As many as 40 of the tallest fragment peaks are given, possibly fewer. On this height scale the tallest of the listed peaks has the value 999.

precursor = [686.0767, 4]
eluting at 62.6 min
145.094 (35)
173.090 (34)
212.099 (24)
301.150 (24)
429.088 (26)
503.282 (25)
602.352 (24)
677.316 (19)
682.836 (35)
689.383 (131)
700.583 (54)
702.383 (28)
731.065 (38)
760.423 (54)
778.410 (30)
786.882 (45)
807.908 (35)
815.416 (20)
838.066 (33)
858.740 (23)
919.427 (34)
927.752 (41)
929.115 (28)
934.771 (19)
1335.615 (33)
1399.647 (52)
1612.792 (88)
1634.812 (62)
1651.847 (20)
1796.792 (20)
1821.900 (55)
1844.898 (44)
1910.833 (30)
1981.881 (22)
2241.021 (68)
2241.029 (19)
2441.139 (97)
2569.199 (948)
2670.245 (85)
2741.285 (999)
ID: ATGASIASSVDELSPSDLGNAASVEQVK + a potassium ion in place of a proton (+37.956 Da) (site open)
Confidence: 0.40
Observed mass: 2740.278 Da
Identified fragments: 2741.285 prec, 2569.199 y(26), 689.383 y(6), 2441.139 y(24), 2670.245 y(27), 760.423 y(7), 145.094 a(2), 807.908 y(16)(2+), 173.090 b(2), 1335.615 y(27)(2+), 1910.833 b(20), 503.282 y(4), 301.150 b(4), 212.099 b(3)-H2O, 602.352 y(5), 1981.881 b(21), 1796.792 b(19), 2241.029 y(22)

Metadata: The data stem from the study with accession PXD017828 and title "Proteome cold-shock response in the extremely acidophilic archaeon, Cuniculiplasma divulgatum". Organism of origin: Cuniculiplasma divulgatum. The sample: strain: S5 (JCM 30642T); material: cells; medium: modified DSMZ medium 88. Proteins were digested with trypsin.